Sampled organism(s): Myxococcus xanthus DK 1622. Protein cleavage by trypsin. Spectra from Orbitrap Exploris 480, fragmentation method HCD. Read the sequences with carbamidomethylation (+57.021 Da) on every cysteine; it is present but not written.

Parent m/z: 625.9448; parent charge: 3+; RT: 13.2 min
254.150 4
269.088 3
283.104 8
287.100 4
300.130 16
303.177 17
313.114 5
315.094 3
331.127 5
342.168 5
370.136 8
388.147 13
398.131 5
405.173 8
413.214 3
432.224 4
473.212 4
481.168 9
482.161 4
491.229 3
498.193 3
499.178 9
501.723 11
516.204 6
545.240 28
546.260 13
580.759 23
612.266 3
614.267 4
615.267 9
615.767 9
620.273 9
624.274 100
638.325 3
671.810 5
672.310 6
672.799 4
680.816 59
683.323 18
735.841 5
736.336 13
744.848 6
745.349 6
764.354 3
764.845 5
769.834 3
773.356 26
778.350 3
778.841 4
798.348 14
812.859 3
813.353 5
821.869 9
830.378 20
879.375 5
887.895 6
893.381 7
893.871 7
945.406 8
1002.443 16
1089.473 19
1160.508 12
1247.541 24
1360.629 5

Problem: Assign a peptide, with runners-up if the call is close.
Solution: TDNGQISASGFDHNEQR [secure]

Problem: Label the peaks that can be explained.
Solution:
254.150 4 ?
269.088 3 ?
283.104 8 ?
287.100 4 DNG internal
300.130 16 NGQ internal
303.177 17 y2
313.114 5 b3-H2O
315.094 3 ?
331.127 5 b3
342.168 5 y5²⁺
370.136 8 b4-H2O
388.147 13 b4
398.131 5 ?
405.173 8 ?
413.214 3 NGQI internal
432.224 4 y3
473.212 4 y7²⁺
481.168 9 ?
482.161 4 ?
491.229 3 ?
498.193 3 b5-H2O
499.178 9 b5-NH3
501.723 11 y8²⁺
516.204 6 b5
545.240 28 y9²⁺
546.260 13 y4
580.759 23 y10²⁺
612.266 3 b6-NH3
614.267 4 ?
615.267 9 y11-H2O²⁺
615.767 9 y11-NH3²⁺
620.273 9 parent-NH3³⁺
624.274 100 y11²⁺
638.325 3 ?
671.810 5 y12-H2O²⁺
672.310 6 y12-NH3²⁺
672.799 4 ?
680.816 59 y12²⁺
683.323 18 y5
735.841 5 y13-H2O²⁺
736.336 13 y13-NH3²⁺
744.848 6 y13²⁺
745.349 6 y13²⁺ iso1
764.354 3 y14-H2O²⁺
764.845 5 y14-NH3²⁺
769.834 3 ?
773.356 26 y14²⁺
778.350 3 ?
778.841 4 ?
798.348 14 y6
812.859 3 ?
813.353 5 ?
821.869 9 y15-NH3²⁺
830.378 20 y15²⁺
879.375 5 y16-NH3²⁺
887.895 6 y16²⁺
893.381 7 ?
893.871 7 ?
945.406 8 ?
1002.443 16 y8
1089.473 19 y9
1160.508 12 y10
1247.541 24 y11
1360.629 5 y12

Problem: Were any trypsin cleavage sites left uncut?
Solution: It has none.

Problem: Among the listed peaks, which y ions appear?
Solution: y2, y3, y4, y5, y6, y7, y8, y9, y10, y11, y12, y13, y14, y15 and y16.

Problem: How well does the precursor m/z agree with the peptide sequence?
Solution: Error -0.9 ppm vs. calculated m/z 625.9454.

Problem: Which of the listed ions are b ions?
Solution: b3, b4 and b5.